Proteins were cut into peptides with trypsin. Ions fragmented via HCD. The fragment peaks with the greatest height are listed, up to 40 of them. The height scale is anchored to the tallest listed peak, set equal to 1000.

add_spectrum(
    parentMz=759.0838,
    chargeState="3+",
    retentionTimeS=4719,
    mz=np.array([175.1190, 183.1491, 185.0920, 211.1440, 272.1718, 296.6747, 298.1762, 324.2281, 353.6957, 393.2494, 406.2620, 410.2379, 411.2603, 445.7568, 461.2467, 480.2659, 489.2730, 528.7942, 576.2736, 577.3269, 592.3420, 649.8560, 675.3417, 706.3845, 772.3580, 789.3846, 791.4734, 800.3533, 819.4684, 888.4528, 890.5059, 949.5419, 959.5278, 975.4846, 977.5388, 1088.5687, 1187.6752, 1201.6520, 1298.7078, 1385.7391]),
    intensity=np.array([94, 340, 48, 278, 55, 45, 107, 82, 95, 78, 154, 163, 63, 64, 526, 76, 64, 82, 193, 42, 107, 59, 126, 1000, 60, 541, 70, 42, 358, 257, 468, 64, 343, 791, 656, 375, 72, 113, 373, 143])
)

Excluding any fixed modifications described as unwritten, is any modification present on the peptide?
Yes. Mods: a TMTpro tag on the N-terminus.

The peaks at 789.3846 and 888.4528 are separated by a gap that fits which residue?
Gap of 99.0682 observed, consistent with residue mass 99.0684 for valine (V).

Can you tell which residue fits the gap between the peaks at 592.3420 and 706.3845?
Peak-to-peak difference 114.0425; matches asparagine (N), residue mass 114.0429.

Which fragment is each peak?
y1+ 175.1190, y4+ 461.2467, y5+ 576.2736, y6+ 675.3417, y7+ 789.3846, y8+ 888.4528, y9+ 975.4846, y10+ 1088.5687, y11+ 1201.6520, y12+ 1298.7078, y12++ 649.8560, y13+ 1385.7391, b1+ 406.2620, b2+ 592.3420, b3+ 706.3845, b4+ 819.4684, b5+ 890.5059, b6+ 977.5388, b8+ 1187.6752, y7-NH3+ 772.3580, b6-H2O+ 959.5278, a4+ 791.4734, a6+ 949.5419, PL-CO internal 183.1491, SP internal 185.0920, PL internal 211.1440, SPL internal 298.1762, PLL internal 324.2281, SPLL internal 411.2603

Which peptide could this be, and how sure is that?
[TMTpro]-TWNLASPLLSVNVDGTQR [almost certain, 99%]

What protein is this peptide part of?
Propionyl-CoA carboxylase alpha chain, mitochondrial (Pcca, Q91ZA3), residues 591 to 608.

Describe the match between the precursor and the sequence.
The calculated value is m/z 759.0837, and the resulting error is +0.1 ppm.

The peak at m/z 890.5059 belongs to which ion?
m/z 890.5059 corresponds to b5+, i.e. the first 5 residues (TWNLA), charge 1+.